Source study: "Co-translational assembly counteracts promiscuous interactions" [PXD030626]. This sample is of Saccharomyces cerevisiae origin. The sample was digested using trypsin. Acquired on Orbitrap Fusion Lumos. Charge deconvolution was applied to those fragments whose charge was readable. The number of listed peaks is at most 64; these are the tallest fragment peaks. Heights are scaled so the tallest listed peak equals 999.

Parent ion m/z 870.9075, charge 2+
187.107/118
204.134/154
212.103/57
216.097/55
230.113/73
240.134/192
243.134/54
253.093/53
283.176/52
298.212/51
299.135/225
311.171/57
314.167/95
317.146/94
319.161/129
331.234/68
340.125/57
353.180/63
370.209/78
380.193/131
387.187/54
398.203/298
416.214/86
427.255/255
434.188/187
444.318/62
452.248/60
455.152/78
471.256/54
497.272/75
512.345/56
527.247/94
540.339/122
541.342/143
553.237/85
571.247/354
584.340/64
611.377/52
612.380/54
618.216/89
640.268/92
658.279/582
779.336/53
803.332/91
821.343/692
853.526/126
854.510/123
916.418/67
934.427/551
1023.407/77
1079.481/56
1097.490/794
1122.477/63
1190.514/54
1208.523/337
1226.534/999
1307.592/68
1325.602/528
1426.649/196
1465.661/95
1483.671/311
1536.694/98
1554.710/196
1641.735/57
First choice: VSAGTVEYLYSHDDGK
Chance of being right: 99%
Could also be: -
Modifications: none; Theoretical neutral mass: 1739.8002 Da; Precursor error: +0.1 ppm; Species: Saccharomyces cerevisiae; Cleavage: one end was not made by the enzyme
Peak labels:
ion	m/z
b2	187.107
y2	204.134
AGT-H2O internal	212.103
SAG internal	216.097
AGT internal	230.113
b3-H2O	240.134
HD internal	253.093
SAGT internal	317.146
y3	319.161
SHD internal	340.125
GTVE internal	387.187
b5-H2O	398.203
b5	416.214
y4	434.188
SHDD internal	455.152
b6-H2O	497.272
YLYS internal	527.247
y5-H2O	553.237
y5	571.247
y6-H2O	640.268
y6	658.279
y7-H2O	803.332
y7	821.343
y8-H2O	916.418
y8	934.427
y9-H2O	1079.481
y9	1097.490
y10-H2O	1208.523
y10	1226.534
y11-H2O	1307.592
y11	1325.602
y12	1426.649
y13-H2O	1465.661
y13	1483.671
y14-H2O	1536.694
y14	1554.710
y15	1641.735